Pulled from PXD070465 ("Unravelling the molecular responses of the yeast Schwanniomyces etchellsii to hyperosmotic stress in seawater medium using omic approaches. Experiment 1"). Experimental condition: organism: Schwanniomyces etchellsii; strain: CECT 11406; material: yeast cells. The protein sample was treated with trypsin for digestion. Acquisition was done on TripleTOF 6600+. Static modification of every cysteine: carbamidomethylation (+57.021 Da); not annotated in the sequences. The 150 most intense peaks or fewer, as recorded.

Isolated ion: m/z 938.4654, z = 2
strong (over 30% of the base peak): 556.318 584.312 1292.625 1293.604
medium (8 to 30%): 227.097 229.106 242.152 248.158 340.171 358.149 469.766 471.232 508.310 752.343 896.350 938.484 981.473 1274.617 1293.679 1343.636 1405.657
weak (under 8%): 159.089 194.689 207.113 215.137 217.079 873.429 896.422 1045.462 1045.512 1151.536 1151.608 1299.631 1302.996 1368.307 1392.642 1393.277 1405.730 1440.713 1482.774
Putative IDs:
1. MPELIPVLSESMWDTK, 60%
2. MPELIPVLSEAM[Oxidation]WDTK, 30%
More than one sequence is compatible with the scan.
Observed mass: 1874.916 Da
Assignments under the best match:
1292.625 → y(11)
584.312 → b(5)
556.318 → a(5)
471.232 → b(4)
358.149 → b(3)
229.106 → b(2)
248.158 → y(2)
1274.617 → y(11)-18
1405.730 → y(12)
159.089 → imm(W)